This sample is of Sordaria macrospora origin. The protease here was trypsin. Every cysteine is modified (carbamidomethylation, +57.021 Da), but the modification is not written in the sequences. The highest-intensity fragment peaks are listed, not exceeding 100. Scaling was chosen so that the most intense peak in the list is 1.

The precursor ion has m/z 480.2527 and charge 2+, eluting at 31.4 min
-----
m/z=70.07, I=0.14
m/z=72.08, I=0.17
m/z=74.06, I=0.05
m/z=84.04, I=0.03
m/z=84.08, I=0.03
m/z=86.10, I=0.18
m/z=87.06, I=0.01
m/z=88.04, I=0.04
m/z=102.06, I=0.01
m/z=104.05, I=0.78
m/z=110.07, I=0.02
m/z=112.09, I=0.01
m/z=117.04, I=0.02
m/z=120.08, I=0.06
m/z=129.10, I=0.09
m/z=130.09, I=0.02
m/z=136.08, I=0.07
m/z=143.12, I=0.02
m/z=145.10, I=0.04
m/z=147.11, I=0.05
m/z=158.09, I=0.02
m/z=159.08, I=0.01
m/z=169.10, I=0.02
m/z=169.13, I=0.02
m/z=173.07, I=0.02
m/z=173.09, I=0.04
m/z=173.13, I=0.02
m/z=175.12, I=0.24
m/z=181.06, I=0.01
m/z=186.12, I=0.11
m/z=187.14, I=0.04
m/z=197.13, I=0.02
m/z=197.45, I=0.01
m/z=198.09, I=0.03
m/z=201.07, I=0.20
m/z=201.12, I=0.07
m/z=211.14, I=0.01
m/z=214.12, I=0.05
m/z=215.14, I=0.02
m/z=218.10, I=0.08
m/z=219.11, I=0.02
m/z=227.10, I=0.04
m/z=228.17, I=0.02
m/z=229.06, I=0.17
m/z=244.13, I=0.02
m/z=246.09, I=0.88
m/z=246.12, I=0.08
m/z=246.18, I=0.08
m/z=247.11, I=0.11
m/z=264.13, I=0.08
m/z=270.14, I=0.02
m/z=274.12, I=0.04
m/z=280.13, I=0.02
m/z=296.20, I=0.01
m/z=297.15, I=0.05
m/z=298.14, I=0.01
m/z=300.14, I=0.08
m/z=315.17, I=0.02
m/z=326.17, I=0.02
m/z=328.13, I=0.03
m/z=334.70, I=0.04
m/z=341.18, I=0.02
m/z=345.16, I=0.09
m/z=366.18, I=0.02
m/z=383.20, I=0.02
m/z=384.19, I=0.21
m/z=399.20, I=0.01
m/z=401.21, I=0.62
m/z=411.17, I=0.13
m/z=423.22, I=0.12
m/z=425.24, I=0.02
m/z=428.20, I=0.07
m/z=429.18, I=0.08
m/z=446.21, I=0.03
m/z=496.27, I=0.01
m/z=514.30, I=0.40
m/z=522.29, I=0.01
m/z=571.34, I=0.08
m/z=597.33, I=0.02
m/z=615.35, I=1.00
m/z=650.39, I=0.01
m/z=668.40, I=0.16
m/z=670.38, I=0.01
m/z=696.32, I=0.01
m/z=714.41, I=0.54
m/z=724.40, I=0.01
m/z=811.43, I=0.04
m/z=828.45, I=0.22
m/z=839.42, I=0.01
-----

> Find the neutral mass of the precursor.
Taking the proton mass 1.00728 off the m/z and then multiplying by 2 gives 958.491 Da.

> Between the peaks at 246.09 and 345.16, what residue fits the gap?
The peaks are 99.07 apart, matching valine (V) with residue mass 99.07.

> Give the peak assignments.
| m/z | ion |
|---|---|
| 175.12 | y1 |
| 401.21 | y3 |
| 514.30 | y4 |
| 615.35 | y5 |
| 714.41 | y6 |
| 828.45 | y7 |
| 246.09 | b2 |
| 345.16 | b3 |
| 446.21 | b4 |
| 158.09 | y1-NH3 |
| 383.20 | y3-H2O |
| 384.19 | y3-NH3 |
| 597.33 | y5-H2O |
| 811.43 | y7-NH3 |
| 229.06 | b2-NH3 |
| 328.13 | b3-NH3 |
| 428.20 | b4-H2O |
| 429.18 | b4-NH3 |
| 218.10 | a2 |
| 173.13 | internal-VT-CO |
| 186.12 | internal-NV-CO |
| 187.14 | internal-TI-CO |
| 197.13 | internal-TI-H2O |
| 201.12 | internal-VT |
| 211.14 | internal-IP |
| 214.12 | internal-NV |
| 215.14 | internal-TI |
| 227.10 | internal-PE |
| 297.15 | internal-NVT-H2O |
| 315.17 | internal-NVT |
| 70.07 | imm. P |
| 72.08 | imm. V |
| 74.06 | imm. T |
| 84.04 | imm. E-H2O |
| 86.10 | imm. L/I |
| 87.06 | imm. N |
| 102.06 | imm. E |
| 104.05 | imm. M |
| 112.09 | imm. R-NH3 |

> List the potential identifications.
MNVTIPER
Match probability: 99%

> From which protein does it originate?
Class E vacuolar protein-sorting machinery protein HSE1 (SMACR_05336, A0A8S8ZWH2), residues 234 to 241.

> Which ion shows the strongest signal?
The peak at m/z 615.35 is y5: the last 5 residues (TIPER), charge 1+.

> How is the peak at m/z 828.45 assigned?
m/z 828.45, ion y7, the last 7 residues (NVTIPER), charge 1+.

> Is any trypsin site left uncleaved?
Missed cleavages: none.